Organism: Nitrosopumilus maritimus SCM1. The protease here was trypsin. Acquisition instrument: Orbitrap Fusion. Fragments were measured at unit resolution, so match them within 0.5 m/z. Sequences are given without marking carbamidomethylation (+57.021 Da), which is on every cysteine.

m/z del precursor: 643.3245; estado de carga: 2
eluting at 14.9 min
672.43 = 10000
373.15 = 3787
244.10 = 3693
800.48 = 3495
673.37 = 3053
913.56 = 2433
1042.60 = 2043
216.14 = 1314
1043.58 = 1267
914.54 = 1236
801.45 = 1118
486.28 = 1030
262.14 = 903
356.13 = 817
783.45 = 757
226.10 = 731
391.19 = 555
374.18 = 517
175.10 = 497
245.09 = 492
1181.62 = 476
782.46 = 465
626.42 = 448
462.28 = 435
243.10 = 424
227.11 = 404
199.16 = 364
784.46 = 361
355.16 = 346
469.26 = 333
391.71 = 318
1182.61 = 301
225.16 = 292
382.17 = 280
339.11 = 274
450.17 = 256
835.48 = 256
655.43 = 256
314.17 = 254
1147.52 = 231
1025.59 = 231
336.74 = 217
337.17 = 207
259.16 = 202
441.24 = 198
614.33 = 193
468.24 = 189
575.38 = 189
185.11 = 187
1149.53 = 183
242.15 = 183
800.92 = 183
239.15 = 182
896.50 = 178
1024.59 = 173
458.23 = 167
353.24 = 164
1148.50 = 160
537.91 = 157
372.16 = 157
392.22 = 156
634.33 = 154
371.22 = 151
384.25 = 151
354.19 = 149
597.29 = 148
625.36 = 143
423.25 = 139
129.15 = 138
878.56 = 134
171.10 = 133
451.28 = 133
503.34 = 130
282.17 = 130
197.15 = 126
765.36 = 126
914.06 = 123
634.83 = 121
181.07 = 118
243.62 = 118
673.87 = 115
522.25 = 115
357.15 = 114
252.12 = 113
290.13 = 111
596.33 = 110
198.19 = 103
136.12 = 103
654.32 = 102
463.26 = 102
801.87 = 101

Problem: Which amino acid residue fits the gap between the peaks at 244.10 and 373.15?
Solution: Gap of 129.05 observed, consistent with residue mass 129.04 for glutamate (E).

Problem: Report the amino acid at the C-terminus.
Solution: R (arginine).

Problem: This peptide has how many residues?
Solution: It has 11 residues.

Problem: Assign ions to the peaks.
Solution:
ion	m/z
y1	175.10
a2	216.14
b2-H2O	226.10
b2	244.10
y2	262.14
y6++	336.74
b3-H2O	355.16
b3-NH3	356.13
b3-NH3 iso1	357.15
b3	373.15
y3	391.19
y4	462.28
y4 iso1	463.26
b4-NH3	469.26
b4	486.28
y6-NH3	655.43
y6	672.43
y6 iso1	673.37
y7-H2O	782.46
y7-NH3	783.45
y7-NH3 iso1	784.46
y7	800.48
y8	913.56
y9-NH3	1025.59
y9	1042.60
y9 iso1	1043.58

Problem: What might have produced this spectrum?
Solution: NEELQPLAESR 99%